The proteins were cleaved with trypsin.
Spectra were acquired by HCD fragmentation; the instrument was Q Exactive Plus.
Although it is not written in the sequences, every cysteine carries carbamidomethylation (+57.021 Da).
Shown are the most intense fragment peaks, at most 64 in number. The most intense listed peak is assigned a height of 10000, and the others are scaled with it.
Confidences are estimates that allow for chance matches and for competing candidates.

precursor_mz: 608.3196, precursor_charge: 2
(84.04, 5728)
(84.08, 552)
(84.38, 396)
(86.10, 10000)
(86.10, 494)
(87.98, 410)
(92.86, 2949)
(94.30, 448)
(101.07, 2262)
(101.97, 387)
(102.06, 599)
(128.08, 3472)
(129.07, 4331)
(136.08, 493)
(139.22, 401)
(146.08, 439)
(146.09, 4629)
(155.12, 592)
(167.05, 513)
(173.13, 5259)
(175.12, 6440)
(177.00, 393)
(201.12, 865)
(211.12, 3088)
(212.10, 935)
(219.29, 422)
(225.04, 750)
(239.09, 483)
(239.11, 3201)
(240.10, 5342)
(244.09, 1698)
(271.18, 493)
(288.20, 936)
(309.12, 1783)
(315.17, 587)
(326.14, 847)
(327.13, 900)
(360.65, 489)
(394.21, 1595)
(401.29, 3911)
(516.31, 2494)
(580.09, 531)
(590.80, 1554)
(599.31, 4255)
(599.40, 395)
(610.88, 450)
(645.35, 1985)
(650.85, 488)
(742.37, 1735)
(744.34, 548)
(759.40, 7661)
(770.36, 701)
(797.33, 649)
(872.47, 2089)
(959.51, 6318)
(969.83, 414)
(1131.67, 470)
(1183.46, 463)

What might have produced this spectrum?
QQSINEDILR, probability 99%

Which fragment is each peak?
175.12 y1; 288.20 y2; 401.29 y3; 516.31 y4; 645.35 y5; 759.40 y6; 872.47 y7; 959.51 y8; 271.18 y2-NH3; 742.37 y6-NH3; 239.11 b2-H2O; 240.10 b2-NH3; 326.14 b3-H2O; 327.13 b3-NH3; 797.33 b7-H2O; 101.07 a1; 599.31 parent-H2O 2+; 173.13 int. SI-CO; 201.12 int. SI; 244.09 int. NE; 315.17 int. SIN; 84.04 imm. E-H2O; 86.10 imm. L/I; 102.06 imm. E

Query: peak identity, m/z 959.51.
It is y8 at m/z 959.51: the last 8 residues (SINEDILR), charge 1+.

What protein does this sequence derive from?
Small ribosomal subunit protein bS6 (rpsF, A0A9W6LQQ6, Methylocystis echinoides), residues 78 to 87 (not unique: other genes encoding it, 1).

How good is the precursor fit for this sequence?
The calculated m/z comes out at 608.3200, for an error of -0.7 ppm.